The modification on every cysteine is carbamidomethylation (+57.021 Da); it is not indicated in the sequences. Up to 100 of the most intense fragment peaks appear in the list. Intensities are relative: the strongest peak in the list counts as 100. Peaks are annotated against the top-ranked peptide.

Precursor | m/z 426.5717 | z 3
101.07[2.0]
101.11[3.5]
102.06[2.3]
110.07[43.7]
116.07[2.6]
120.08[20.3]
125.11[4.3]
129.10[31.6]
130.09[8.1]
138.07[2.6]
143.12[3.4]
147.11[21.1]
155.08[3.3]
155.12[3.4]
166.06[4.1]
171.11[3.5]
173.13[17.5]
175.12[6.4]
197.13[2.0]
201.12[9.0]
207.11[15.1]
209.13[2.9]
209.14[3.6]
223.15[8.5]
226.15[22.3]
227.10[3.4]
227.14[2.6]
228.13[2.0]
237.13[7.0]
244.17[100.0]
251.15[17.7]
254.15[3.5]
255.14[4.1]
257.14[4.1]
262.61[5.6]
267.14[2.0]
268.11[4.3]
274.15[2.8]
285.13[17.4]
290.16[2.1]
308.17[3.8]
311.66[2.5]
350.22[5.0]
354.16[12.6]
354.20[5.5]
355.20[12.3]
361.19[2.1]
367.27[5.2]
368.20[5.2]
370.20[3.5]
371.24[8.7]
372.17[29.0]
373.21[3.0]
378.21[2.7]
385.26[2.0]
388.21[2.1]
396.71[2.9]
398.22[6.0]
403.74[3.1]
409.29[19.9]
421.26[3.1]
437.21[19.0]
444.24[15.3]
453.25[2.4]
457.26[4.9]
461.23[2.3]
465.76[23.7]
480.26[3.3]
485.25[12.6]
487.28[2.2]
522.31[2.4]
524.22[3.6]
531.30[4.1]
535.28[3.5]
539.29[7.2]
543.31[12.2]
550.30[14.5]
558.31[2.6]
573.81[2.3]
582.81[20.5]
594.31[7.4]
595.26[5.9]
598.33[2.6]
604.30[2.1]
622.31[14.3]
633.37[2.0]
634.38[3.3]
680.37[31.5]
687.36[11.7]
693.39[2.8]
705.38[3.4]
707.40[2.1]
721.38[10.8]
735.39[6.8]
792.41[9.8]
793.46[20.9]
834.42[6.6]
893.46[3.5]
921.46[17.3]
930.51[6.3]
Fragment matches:
147.11 → y1 +K
244.17 → y2 +P
373.21 → y3 +E
444.24 → y4 +A
543.31 → y5 +V
680.37 → y6 +H
793.46 → y7 +L
930.51 → y8 +H
465.76 → y8^2
539.29 → y9^2 +F
582.81 → y10^2 +S
201.12 → b2 +LS
485.25 → b4 +FH
598.33 → b5 +L
735.39 → b6 +H
368.20 → b6^2
453.25 → b8^2 +VA
129.10 → y1-H2O
130.09 → y1-NH3
226.15 → y2-H2O
227.14 → y2-NH3
355.20 → y3-H2O
573.81 → y10-H2O^2
173.13 → a2
457.26 → a4
707.40 → a6
143.12 → int(VA-CO)
171.11 → int(VA)
209.14 → int(HV-CO)
223.15 → int(HL-CO)
227.10 → int(EP)
237.13 → int(HV)
251.15 → int(HL)
257.14 → int(FH-CO)
285.13 → int(FH)
308.17 → int(HVA)
350.22 → int(LHV)
354.16 → int(SFH-H2O)
372.17 → int(SFH)
388.21 → int(HLH)
398.22 → int(FHL)
421.26 → int(LHVA)
437.21 → int(HVAE)
487.28 → int(HLHV)
535.28 → int(FHLH)
101.11 → imm. K
102.06 → imm. E
110.07 → imm. H
120.08 → imm. F
First choice: LSFHLHVAEPK
Reliability: secure, 99%
Mods: none; Elemental formula: C60H92N16O15; Precursor mass error: +0.4 ppm; Intensity explained: 70%; Cleavages seen: 10 of 10; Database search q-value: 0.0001; Species: Homo sapiens; Order taken from the database: none

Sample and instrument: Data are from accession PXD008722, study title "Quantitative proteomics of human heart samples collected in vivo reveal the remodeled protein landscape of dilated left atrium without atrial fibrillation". Organism(s): Homo sapiens. Sample details: material: right atrium biopsy; clinical group: mitral valve regurgitation; fraction: 4. The proteins underwent trypsin digestion. Instrument: Q Exactive, HCD.